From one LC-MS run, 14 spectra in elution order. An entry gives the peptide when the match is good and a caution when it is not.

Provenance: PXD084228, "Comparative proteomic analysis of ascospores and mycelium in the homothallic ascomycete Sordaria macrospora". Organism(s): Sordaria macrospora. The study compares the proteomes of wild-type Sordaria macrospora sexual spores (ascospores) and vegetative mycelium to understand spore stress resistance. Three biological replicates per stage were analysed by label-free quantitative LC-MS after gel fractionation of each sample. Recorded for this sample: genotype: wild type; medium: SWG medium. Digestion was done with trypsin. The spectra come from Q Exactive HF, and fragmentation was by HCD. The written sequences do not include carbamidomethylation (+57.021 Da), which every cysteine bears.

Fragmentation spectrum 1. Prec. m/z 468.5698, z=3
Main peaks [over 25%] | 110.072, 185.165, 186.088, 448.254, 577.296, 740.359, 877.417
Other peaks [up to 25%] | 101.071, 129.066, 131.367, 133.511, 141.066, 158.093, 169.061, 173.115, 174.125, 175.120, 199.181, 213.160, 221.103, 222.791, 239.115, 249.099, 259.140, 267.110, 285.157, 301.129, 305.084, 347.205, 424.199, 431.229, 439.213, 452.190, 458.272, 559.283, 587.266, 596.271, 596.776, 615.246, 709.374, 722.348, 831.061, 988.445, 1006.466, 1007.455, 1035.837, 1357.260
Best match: IVGQEHYETATR
Est. probability: 99%
Mods: none | Elemental formula: C60H94N18O21 | Mass error: +2.5 ppm | Matched intensity: 84% | Species: Sordaria macrospora
Peak labels: 175.120 y1, 347.205 y3, 448.254 y4, 577.296 y5, 740.359 y6, 877.417 y7, 439.213 y7^2, 1006.466 y8, 596.271 y10^2, 213.160 b2, 158.093 y1-NH3, 259.140 y2-NH3, 431.229 y4-NH3, 559.283 y5-H2O, 722.348 y6-H2O, 988.445 y8-H2O, 587.266 y10-H2O^2, 185.165 a2, 186.088 int. GQ, 239.115 int. EH-CO, 249.099 int. EH-H2O, 267.110 int. EH, 285.157 int. VGQ, 301.129 int. HY, 452.190 int. GQEH, 101.071 imm. Q, 110.072 imm. H, 596.776 y10^2 isotope

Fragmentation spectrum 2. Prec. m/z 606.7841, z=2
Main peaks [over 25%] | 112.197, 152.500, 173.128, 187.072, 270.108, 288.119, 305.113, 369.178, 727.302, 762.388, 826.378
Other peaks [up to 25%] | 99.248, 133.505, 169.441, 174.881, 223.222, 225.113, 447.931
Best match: GETVVAM[+15.9949]ASM[+15.9949]GK
Est. probability: 90%
Mods: oxidation on M7 and oxidation on M10 | Elemental formula: C48H85N13O19S2 | Mass error: +0.9 ppm | Matched intensity: 51% | Species: Sordaria macrospora
Peak labels: 727.302 y7, 826.378 y8, 187.072 b2, 288.119 b3, 270.108 b3-H2O, 369.178 b4-H2O

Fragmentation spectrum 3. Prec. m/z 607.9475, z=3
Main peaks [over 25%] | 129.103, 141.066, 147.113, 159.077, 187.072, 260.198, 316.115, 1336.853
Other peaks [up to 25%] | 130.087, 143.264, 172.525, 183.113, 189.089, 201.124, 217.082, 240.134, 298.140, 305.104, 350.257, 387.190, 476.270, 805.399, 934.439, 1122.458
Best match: GEEVSEEKEDDVTDLK
Est. probability: 90%
Mods: none | Elemental formula: C74H120N18O35 | Mass error: +2.4 ppm | Matched intensity: 73% | Species: Sordaria macrospora
Peak labels: 147.113 y1, 260.198 y2, 476.270 y4, 805.399 y7, 934.439 y8, 187.072 b2, 316.115 b3, 129.103 y1-H2O, 130.087 y1-NH3, 159.077 a2, 183.113 int. VT-H2O, 189.089 int. SE-CO, 201.124 int. VT, 217.082 int. SE, 387.190 int. EEK

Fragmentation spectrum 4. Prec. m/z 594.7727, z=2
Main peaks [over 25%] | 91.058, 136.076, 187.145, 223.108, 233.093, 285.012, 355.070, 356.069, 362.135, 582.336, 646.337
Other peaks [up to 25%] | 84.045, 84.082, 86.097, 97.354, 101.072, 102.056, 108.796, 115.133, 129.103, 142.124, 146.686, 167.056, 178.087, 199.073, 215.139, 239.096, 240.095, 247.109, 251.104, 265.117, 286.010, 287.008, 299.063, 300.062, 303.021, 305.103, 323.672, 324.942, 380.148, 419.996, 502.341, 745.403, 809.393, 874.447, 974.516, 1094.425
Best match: YSEYPGVAM[+15.9949]R
Est. probability: 90%
Mods: oxidation on M9 | Elemental formula: C52H77N13O17S | Mass error: +2.3 ppm | Matched intensity: 50% | Species: Sordaria macrospora
Peak labels: 646.337 y6, 323.672 y6^2, 251.104 b2, 380.148 b3, 582.336 y6-CH4SO, 745.403 y7-CH4SO, 874.447 y8-CH4SO, 233.093 b2-H2O, 362.135 b3-H2O, 223.108 a2, 84.045 imm. E-H2O, 102.056 imm. E, 136.076 imm. Y

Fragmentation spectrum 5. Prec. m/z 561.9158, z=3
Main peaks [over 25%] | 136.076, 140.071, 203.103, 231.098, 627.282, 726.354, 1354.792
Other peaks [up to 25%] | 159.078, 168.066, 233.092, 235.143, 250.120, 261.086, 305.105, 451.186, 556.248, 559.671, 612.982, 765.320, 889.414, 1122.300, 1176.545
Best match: TENYSAEYVAERDH
Est. probability: 90%
Mods: none | Elemental formula: C71H102N20O28 | Mass error: +4.9 ppm | Matched intensity: 64% | Species: Sordaria macrospora
Peak labels: 556.248 y4, 627.282 y5, 726.354 y6, 889.414 y7, 231.098 b2, 203.103 a2, 159.078 int. SA, 451.186 int. YSAE, 136.076 imm. Y

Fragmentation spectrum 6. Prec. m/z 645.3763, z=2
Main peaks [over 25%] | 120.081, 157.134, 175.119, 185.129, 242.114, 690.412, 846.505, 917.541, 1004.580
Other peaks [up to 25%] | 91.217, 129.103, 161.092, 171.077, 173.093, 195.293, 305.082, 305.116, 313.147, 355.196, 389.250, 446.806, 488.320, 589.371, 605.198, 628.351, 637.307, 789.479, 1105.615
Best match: LATSAGVTTVITR
Est. probability: 99%
Mods: none | Elemental formula: C55H100N16O19 | Mass error: +2.3 ppm | Matched intensity: 70% | Species: Sordaria macrospora
Peak labels: 175.119 y1, 389.250 y3, 488.320 y4, 589.371 y5, 690.412 y6, 789.479 y7, 846.505 y8, 917.541 y9, 1004.580 y10, 1105.615 y11, 185.129 b2, 355.196 b4-H2O, 157.134 a2, 173.093 int. AT

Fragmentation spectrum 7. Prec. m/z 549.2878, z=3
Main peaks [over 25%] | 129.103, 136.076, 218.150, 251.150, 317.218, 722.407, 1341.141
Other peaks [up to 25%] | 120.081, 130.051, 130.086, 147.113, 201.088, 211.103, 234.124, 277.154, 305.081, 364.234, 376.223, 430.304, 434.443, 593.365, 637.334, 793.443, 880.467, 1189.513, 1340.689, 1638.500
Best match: LHLGSEESAEYIVAK
Est. probability: 99%
Mods: none | Elemental formula: C73H116N18O25 | Mass error: +3.4 ppm | Matched intensity: 80% | Species: Sordaria macrospora
Peak labels: 147.113 y1, 218.150 y2, 317.218 y3, 430.304 y4, 593.365 y5, 722.407 y6, 793.443 y7, 880.467 y8, 251.150 b2, 364.234 b3, 637.334 b6, 129.103 y1-H2O, 130.086 y1-NH3, 201.088 int. AE, 277.154 int. YI, 376.223 int. YIV, 136.076 imm. Y

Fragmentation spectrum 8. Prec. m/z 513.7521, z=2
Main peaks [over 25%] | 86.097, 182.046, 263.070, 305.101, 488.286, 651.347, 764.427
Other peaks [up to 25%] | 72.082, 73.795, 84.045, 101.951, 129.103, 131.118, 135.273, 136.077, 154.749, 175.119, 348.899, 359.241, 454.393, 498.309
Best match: DM[+15.9949]IYEALR
Est. probability: 99%
Mods: oxidation on M2 | Elemental formula: C44H71N11O15S | Mass error: +4.3 ppm | Matched intensity: 62% | Species: Sordaria macrospora
Peak labels: 175.119 y1, 359.241 y3, 488.286 y4, 651.347 y5, 764.427 y6, 263.070 b2, 84.045 imm. E-H2O, 86.097 imm. L/I, 136.077 imm. Y

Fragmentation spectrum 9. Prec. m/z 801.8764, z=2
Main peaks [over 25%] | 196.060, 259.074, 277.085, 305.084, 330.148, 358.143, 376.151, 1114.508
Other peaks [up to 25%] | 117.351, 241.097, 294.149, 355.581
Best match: EM[+15.9949]VILGTEYAGEM[+15.9949]K
Est. probability: 90%
Mods: oxidation on M2 and oxidation on M13 | Elemental formula: C68H111N15O25S2 | Mass error: +4.1 ppm | Matched intensity: 68% | Species: Sordaria macrospora
Peak labels: 294.149 y2, 1114.508 y10, 277.085 b2, 376.151 b3, 259.074 b2-H2O, 358.143 b3-H2O

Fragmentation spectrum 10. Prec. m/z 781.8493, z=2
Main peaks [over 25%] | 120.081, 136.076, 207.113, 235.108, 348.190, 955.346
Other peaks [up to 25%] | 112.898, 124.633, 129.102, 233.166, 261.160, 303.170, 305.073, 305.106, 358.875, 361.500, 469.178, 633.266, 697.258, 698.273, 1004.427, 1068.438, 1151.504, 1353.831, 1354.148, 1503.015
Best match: YALFIEECGGM[+15.9949]EK
Est. probability: 90%
Mods: oxidation on M11 | Elemental formula: C68H103N15O23S2 | Mass error: +3.1 ppm | Matched intensity: 79% | Species: Sordaria macrospora
Peak labels: 697.258 y6, 955.346 y8, 1068.438 y9, 235.108 b2, 348.190 b3, 129.102 y1-H2O, 633.266 y6-CH4SO, 469.178 y8-H2O^2, 1004.427 y9-CH4SO, 1151.504 y10-CH4SO, 207.113 a2, 233.166 int. LF-CO, 261.160 int. LF, 120.081 imm. F, 136.076 imm. Y

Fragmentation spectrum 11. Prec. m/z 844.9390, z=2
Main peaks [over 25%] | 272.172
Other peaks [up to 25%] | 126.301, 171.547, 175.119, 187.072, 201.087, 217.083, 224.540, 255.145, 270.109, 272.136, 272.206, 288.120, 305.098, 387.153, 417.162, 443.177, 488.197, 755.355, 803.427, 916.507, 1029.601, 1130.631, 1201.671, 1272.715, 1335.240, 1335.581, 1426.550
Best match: TDAEAATLITTTIDPR
Est. probability: 99%
Mods: none | Elemental formula: C71H121N19O28 | Mass error: +0.4 ppm | Matched intensity: 88% | Species: Sordaria macrospora
Peak labels: 175.119 y1, 272.172 y2, 803.427 y7, 916.507 y8, 1029.601 y9, 1130.631 y10, 1201.671 y11, 1272.715 y12, 217.083 b2, 288.120 b3, 417.162 b4, 488.197 b5, 255.145 y2-NH3, 270.109 b3-H2O, 755.355 b8-H2O, 187.072 int. DA, 201.087 int. AE, 387.153 int. DAEA

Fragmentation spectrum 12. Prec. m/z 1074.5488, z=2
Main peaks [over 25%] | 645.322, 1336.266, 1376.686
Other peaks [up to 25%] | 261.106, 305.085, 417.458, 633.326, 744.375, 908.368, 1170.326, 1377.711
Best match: DGASLSQIPTYVTAVPNGTEK
Est. probability: 60%
Peak labels: 645.322 y6, 744.375 y7, 1376.686 y13, 633.326 int. PTYVTA

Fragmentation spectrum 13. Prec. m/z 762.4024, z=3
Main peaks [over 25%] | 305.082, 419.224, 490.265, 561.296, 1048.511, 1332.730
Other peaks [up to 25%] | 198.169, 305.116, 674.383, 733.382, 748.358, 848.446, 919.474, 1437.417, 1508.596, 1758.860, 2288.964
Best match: FDPAQHTITLLEASSIAAGASGK
Est. probability: 90%
Mods: none | Elemental formula: C100H161N27O34 | Mass error: +6.8 ppm | Matched intensity: 56% | Species: Sordaria macrospora
Peak labels: 419.224 y5, 490.265 y6, 561.296 y7, 674.383 y8, 848.446 y10, 919.474 y11, 1048.511 y12

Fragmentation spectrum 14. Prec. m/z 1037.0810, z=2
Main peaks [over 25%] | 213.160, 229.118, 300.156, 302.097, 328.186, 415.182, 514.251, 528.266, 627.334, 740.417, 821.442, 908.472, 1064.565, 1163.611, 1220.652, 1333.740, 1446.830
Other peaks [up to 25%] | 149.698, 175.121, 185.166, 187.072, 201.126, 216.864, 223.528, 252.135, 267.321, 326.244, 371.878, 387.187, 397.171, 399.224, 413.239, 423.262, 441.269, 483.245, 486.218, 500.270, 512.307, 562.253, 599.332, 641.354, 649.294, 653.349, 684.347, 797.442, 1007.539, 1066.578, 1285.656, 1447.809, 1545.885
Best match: LDADIVILGVGVSPATEYLK
Est. probability: 99%
Mods: none | Elemental formula: C95H157N21O30 | Mass error: +3.3 ppm | Matched intensity: 81% | Species: Sordaria macrospora
Peak labels: 423.262 y3, 653.349 y5, 821.442 y7, 908.472 y8, 1007.539 y9, 1064.565 y10, 1220.652 y12, 1333.740 y13, 1446.830 y14, 1545.885 y15, 229.118 b2, 300.156 b3, 415.182 b4, 528.266 b5, 627.334 b6, 740.417 b7, 397.171 b4-H2O, 201.126 a2, 387.187 a4, 500.270 a5, 185.166 int. IV-CO, 187.072 int. DA, 213.160 int. IV, 302.097 int. DAD, 326.244 int. IVI, 328.186 int. DIV, 399.224 int. ADIV, 441.269 int. DIVI, 562.253 int. PATEY